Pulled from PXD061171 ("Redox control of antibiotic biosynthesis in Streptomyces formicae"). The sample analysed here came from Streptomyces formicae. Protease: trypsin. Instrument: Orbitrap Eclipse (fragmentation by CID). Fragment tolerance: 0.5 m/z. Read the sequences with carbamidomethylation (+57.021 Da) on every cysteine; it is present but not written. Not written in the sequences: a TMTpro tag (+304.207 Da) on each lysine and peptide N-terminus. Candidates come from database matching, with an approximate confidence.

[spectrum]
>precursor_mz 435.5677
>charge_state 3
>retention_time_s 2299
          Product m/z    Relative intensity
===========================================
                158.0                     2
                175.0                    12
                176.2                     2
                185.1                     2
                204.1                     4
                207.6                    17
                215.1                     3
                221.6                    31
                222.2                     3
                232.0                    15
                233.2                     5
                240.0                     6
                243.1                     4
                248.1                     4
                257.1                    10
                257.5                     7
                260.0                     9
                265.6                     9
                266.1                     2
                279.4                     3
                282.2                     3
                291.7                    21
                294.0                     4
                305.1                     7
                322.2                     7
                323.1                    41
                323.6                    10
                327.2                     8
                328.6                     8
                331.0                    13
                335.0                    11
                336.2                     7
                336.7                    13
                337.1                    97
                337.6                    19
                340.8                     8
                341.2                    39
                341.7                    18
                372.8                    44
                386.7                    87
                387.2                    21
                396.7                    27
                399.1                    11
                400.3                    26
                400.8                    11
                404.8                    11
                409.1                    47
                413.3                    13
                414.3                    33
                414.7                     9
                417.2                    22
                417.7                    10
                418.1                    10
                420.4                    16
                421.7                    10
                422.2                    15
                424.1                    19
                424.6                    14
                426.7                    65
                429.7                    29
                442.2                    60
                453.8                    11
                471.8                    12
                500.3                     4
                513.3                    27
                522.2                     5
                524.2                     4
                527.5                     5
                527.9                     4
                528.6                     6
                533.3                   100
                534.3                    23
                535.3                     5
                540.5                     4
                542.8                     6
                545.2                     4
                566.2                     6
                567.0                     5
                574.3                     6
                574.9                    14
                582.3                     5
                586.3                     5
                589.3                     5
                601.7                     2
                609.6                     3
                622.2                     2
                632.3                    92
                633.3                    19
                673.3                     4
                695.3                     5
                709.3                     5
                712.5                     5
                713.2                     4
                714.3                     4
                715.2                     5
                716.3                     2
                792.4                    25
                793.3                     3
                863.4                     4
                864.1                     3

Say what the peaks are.
* 175.0 = y1 +R
* 335.0 = y2 +C
* 533.3 = y4 +VV
* 632.3 = y5 +V
* 792.4 = y6 +C
* 396.7 = y6(2+)
* 863.4 = y7 +A
* 442.2 = b1 +H
* 221.6 = b1(2+)
* 513.3 = b2 +A
* 257.1 = b2(2+)
* 673.3 = b3 +C
* 337.1 = b3(2+)
* 386.7 = b4(2+) +V
* 158.0 = y1-NH3
* 414.3 = a1
* 429.7 = parent-H2O(3+)
* 534.3 = y4 13C
* 633.3 = y5 13C
* 793.3 = y6 13C

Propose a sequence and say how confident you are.
HACVVVCR (prob. 99%)